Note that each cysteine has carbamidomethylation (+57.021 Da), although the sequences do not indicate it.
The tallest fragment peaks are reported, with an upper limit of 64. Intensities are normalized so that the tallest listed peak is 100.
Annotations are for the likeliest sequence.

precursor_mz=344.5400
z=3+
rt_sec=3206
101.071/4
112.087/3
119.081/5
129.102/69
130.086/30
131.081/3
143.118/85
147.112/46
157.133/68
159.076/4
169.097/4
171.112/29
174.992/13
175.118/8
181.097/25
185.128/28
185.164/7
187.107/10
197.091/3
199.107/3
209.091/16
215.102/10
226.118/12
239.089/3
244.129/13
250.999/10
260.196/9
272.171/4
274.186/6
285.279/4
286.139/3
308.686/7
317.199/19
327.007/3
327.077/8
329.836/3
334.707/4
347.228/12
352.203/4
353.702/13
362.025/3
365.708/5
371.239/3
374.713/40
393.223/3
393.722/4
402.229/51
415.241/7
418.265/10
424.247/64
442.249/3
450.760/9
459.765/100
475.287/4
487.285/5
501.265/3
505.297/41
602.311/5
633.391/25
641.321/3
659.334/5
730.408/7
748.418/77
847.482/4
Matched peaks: 129.102 y1-H2O | 130.086 y1-NH3 | 131.081 internal-SA-CO | 143.118 internal-AV-CO | 147.112 y1 | 157.133 a2 | 159.076 internal-SA | 171.112 internal-AV | 185.128 b2 | 187.107 internal-VD-CO | 215.102 internal-VD | 244.129 internal-DK | 260.196 y2 | 286.139 internal-AVD | 308.686 y6-NH3++ | 317.199 y6++ | 347.228 y3 | 365.708 y7-H2O++ | 374.713 y7++ | 415.241 y8-H2O++ | 418.265 y4 | 424.247 y8++ | 450.760 y9-H2O++ | 459.765 y9++ | 487.285 y5-H2O | 505.297 y5 | 633.391 y6 | 730.408 y7-H2O | 748.418 y7 | 847.482 y8
Potential peptides:
1. LAVDKSASLK [almost certain, 99%]
Modifications: none
Precursor mass error: -4.0 ppm
Matched intensity: 77%
Cleavages seen: 9 of 9
Source protein: Msx2-interacting protein (SPEN, Q96T58)
Residues: 2085-2094
Species: Homo sapiens
Order not shown by the fragments: none

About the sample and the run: The sample was taken from Homo sapiens. Sample details: strain: K562; material: nuclei; treatment: UV crosslinking; dose: 0.4 J/cm2 UVC; extract: serial poly(A) RNA interactome capture; method: nanoLC-MS/MS Q Exactive Plus, data-dependent; fraction: strong anion exchange pH 11. The enzyme used for digestion was trypsin. Ions fragmented via HCD.